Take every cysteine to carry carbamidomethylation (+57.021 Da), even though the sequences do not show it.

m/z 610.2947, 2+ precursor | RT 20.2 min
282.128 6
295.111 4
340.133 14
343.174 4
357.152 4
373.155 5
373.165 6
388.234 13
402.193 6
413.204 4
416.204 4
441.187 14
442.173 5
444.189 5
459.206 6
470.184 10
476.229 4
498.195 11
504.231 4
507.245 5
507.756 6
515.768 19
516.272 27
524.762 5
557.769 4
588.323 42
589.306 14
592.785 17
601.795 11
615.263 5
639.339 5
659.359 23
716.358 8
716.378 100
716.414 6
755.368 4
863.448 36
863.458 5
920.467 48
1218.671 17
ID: GNQGFGAAEAAAR - secure
Monoisotopic mass: 1218.5741 Da
Precursor error: +0.6 ppm
Share of listed intensity explained: 62%
Backbone bonds with an ion: 7 of 12
Neutral mass: 1218.575 Da
Order taken from the database: G1-N2, A8-E9, A10-R13
Peak assignments: 388.23 (y4); 588.32 (y6); 659.36 (y7); 716.38 (y8); 863.45 (y9); 920.47 (y10); 524.76 (y11++); 357.15 (b4); 504.23 (b5); 515.77 (y11-H2O++); 282.13 (b3-H2O); 340.13 (b4-NH3); 615.26 (b7-NH3); 476.23 (a5); 601.80 (precursor-NH3++)

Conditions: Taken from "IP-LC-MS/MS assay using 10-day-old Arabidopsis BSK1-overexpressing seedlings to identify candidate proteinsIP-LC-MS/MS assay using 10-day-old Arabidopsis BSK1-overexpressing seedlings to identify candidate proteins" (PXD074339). The material is from Arabidopsis thaliana. Conditions of this sample: material: seedlings; time: 10 days; extract: anti-GFP immunoprecipitation. Proteins were cut into peptides with trypsin. MS instrument: timsTOF Pro | fragmentation: CID.